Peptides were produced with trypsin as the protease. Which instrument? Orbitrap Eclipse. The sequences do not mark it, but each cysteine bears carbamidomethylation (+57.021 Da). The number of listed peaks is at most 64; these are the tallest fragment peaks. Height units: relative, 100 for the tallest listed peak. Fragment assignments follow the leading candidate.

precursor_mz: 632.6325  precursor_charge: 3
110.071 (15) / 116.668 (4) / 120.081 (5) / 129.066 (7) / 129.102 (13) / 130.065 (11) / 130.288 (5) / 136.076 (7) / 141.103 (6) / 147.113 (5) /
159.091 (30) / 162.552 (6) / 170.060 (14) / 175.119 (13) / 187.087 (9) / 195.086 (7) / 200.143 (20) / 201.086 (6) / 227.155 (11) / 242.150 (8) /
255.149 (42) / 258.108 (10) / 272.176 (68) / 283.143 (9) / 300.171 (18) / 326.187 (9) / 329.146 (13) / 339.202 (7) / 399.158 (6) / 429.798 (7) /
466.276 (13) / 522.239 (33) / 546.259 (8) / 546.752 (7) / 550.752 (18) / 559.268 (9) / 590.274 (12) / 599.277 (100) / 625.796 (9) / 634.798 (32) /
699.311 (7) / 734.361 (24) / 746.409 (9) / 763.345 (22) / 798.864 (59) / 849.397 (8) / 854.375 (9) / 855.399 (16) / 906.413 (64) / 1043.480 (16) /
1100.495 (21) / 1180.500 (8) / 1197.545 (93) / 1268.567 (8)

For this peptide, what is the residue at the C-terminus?
Arginine, symbol R.

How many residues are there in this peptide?
18 residues long.

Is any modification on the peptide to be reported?
No, there is none to report.

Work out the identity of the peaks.
m/z 175.119: y(1)
m/z 734.361: y(6)
m/z 849.397: y(7)
m/z 906.413: y(8)
m/z 1043.480: y(9)
m/z 522.239: y(9)^2
m/z 1100.495: y(10)
m/z 550.752: y(10)^2
m/z 1197.545: y(11)
m/z 599.277: y(11)^2
m/z 1268.567: y(12)
m/z 634.798: y(12)^2
m/z 699.311: y(13)^2
m/z 763.345: y(15)^2
m/z 798.864: y(16)^2
m/z 855.399: y(17)^2
m/z 300.171: b(2)
m/z 590.274: y(11)-18^2
m/z 625.796: y(12)-18^2
m/z 272.176: a(2)
m/z 129.066: internal AG
m/z 195.086: internal GH
m/z 201.086: internal AE
m/z 242.150: internal LQ
m/z 258.108: internal GAE
m/z 329.146: internal AGAE
m/z 110.071: Imm-H
m/z 159.091: Imm-W

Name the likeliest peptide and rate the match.
WLAGAEAPGHGDSCLQAR
Est. probability: 99%

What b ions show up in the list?
b2.